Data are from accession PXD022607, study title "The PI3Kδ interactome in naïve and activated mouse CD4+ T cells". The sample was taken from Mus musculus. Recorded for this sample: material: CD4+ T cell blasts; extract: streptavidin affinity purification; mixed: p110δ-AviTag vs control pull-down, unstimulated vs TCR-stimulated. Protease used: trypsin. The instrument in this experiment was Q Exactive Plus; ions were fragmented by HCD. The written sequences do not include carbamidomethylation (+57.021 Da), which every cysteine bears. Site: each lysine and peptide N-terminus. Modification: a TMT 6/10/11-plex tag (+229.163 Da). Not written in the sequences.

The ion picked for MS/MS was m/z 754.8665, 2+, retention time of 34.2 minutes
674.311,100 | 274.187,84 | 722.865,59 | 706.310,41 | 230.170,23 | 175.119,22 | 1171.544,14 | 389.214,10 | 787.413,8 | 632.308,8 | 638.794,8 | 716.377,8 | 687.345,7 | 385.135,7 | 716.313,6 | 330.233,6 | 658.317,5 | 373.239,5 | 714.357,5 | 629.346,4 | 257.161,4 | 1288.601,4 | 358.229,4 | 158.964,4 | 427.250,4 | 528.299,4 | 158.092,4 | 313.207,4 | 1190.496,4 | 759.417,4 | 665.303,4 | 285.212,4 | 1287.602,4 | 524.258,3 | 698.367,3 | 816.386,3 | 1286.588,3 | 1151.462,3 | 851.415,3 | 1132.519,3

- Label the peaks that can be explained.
  - y1 +R, 175.12
- y2 +V, 274.19
- y3 +D, 389.21
- y6 +PGD, 658.32
- y8 +SA, 816.39
- y11 +NTT, 1132.52
- b6, 851.42
- y1-NH3, 158.09
- y2-NH3, 257.16
- b2-CH4SO, 427.25
- b3-CH4SO, 528.30
- b4-CH4SO, 629.35
- b5-CH4SO, 716.38
- b6-CH4SO, 787.41
- b10-CH4SO, 1171.54
- prec-CH4SO^2, 722.87
- PGDD internal, 385.14
- intact tag, 230.17

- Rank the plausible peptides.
  * M(+15.99)NTTSAPGDDVR (prob. 0.90)